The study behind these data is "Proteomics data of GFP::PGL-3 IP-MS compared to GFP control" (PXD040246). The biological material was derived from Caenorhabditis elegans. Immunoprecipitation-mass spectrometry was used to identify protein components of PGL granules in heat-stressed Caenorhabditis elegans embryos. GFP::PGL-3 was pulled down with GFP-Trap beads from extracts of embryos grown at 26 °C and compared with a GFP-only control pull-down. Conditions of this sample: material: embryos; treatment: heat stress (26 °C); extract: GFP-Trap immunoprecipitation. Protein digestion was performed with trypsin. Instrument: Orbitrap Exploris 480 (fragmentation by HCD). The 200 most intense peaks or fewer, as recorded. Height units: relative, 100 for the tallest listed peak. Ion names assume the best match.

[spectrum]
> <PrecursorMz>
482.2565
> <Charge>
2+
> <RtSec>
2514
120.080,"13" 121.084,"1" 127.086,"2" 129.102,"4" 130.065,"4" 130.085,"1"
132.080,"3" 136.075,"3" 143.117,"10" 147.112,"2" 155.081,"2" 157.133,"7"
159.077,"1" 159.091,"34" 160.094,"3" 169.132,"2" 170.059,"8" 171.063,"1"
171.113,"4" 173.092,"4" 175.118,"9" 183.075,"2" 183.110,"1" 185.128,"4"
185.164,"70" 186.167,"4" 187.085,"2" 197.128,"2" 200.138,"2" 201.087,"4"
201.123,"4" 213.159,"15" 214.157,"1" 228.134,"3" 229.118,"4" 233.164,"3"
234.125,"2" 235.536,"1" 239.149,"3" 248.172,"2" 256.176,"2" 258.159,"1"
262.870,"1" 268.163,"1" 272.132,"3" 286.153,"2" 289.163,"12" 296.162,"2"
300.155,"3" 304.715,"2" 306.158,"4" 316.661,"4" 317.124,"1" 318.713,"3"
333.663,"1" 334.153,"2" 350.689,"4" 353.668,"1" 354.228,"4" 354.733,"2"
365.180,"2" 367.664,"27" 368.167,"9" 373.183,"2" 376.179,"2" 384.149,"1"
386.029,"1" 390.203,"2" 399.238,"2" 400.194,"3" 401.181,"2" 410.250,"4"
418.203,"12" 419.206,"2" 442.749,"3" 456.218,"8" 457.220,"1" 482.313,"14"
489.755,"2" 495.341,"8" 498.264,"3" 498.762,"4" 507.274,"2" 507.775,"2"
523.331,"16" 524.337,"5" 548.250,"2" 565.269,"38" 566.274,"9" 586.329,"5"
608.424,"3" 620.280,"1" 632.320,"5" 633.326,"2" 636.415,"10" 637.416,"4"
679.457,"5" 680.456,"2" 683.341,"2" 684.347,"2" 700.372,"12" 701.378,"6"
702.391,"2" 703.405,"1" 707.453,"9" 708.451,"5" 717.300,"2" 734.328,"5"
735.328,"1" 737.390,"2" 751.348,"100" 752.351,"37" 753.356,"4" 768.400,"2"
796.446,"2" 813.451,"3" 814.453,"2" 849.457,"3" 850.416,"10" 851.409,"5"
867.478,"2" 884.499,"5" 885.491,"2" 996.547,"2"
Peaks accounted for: 175.118 is y1 +R; 289.163 is y2 +N; 418.203 is y3 +E; 565.269 is y4 +F; 751.348 is y5 +W; 376.179 is y5 2+; 850.416 is y6 +V; 213.159 is b2 +LV; 399.238 is b3 +W; 272.132 is y2-NH3; 400.194 is y3-H2O; 401.181 is y3-NH3; 548.250 is y4-NH3; 734.328 is y5-NH3; 367.664 is y5-NH3 2+; 185.164 is a2; 258.159 is internal VW-CO; 286.153 is internal VW; 306.158 is internal WF-CO; 334.153 is internal WF; 120.080 is imm(F); 159.091 is imm(W); 121.084 is imm(F) 13C; 160.094 is imm(W) 13C; 186.167 is a2 13C; 368.167 is y5-NH3 2+ 13C; 419.206 is y3 13C; 566.274 is y4 13C; 735.328 is y5-NH3 13C; 752.351 is y5 13C; 753.356 is y5 13C2
Hits:
* LVWFENR | 0.99
Chemical formula: C46H66N12O11
Backbone bonds with an ion: 6 of 6
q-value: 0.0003
From protein: PH domain-containing protein (CELE_F38B7.3, Q20151)
Location: 51-57
Taxon: Caenorhabditis elegans